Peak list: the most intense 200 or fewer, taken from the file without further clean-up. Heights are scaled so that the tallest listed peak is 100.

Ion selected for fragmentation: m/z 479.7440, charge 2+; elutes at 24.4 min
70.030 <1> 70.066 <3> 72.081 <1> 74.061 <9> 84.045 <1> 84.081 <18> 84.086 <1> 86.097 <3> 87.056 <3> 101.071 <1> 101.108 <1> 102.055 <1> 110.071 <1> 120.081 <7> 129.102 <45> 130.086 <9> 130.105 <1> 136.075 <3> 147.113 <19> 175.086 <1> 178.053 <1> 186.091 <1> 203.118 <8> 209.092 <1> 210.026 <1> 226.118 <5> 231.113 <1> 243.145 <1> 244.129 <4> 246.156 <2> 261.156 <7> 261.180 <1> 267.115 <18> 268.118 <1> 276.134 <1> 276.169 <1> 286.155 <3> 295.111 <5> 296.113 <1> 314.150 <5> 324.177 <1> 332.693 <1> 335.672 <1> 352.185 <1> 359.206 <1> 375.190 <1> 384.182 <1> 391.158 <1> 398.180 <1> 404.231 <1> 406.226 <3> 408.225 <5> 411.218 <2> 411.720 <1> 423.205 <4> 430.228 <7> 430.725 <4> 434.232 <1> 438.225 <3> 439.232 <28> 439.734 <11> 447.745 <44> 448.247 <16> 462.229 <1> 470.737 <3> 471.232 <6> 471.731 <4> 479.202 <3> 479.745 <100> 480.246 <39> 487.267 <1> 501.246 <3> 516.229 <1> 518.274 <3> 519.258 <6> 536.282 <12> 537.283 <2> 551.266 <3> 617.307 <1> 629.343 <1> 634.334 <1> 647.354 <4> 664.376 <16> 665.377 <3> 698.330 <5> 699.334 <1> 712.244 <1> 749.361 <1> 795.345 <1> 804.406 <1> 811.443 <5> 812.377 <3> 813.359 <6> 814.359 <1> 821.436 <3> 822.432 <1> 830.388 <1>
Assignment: M(ox)FKQFNK
Confidence: secure, 99%
Monoisotopic mass: 957.4742 Da | Bond coverage: 6 of 6 | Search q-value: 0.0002 | Organism: Homo sapiens | Residues the ladder does not order: none
Labelled peaks: 84.05 immonium Q-NH3; 84.08 immonium K-NH3; 87.06 immonium N; 101.07 immonium Q; 101.11 immonium K; 120.08 immonium F; 129.10 y1-H2O; 130.09 y1-NH3; 130.11 y1-H2O isotope; 147.11 y1; 231.11 b2-CH4SO; 243.15 y2-H2O; 244.13 y2-NH3; 261.16 y2; 267.12 a2; 268.12 a2 isotope; 276.13 b4^2+; 295.11 b2; 296.11 b2 isotope; 324.18 y5-NH3^2+; 332.69 y5^2+; 359.21 b3-CH4SO; 398.18 b6-NH3^2+; 404.23 int FKQ; 406.23 y6^2+; 408.23 y3; 423.21 b3; 447.75 prec-CH4SO^2+; 448.25 prec-CH4SO^2+ isotope; 470.74 prec-H2O^2+; 471.23 prec-NH3^2+; 471.73 prec-NH3^2+ isotope; 479.75 prec^2+; 480.25 prec^2+ isotope; 487.27 b4-CH4SO; 518.27 y4-H2O; 519.26 y4-NH3; 536.28 y4; 537.28 y4 isotope; 551.27 b4; 634.33 b5-CH4SO; 647.35 y5-NH3; 664.38 y5; 665.38 y5 isotope; 698.33 b5; 699.33 b5 isotope; 795.35 b6-NH3; 811.44 y6; 812.38 b6

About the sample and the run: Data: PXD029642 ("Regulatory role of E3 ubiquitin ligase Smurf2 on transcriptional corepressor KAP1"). In terms of species, the sample is from Homo sapiens. Recorded for this sample: strain: HEK293T; material: cells; genotype: FLAG-KAP1 overexpression. Peptides were generated by digestion with trypsin. The instrument was Q Exactive, and the fragmentation method was HCD.